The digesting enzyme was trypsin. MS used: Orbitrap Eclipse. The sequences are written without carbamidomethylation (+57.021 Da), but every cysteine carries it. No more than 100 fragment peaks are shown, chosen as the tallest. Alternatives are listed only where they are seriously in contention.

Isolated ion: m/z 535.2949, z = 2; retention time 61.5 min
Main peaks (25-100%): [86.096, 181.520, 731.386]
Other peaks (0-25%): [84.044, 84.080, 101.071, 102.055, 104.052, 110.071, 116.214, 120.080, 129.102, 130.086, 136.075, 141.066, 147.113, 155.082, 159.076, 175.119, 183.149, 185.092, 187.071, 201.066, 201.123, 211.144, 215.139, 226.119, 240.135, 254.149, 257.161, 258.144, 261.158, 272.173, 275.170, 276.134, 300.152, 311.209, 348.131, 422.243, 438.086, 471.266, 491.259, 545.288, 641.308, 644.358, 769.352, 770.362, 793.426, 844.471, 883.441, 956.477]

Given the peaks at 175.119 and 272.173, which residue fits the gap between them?
Here the gap is 97.054, a match for proline (P) with its residue mass of 97.053.

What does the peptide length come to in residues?
Residues: 10.

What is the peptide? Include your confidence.
* AGPLSVCLPR, 0.99

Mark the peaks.
mz,ion
86.096,Imm-L/I
101.071,a2
155.082,int. GP
175.119,y1
183.149,int. PL-CO
201.123,int. LS
211.144,int. PL
226.119,b3
272.173,y2
471.266,y8 2+
491.259,y9-NH3 2+
545.288,y4
644.358,y5
731.386,y6
844.471,y7

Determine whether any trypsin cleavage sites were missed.
No missed cleavages.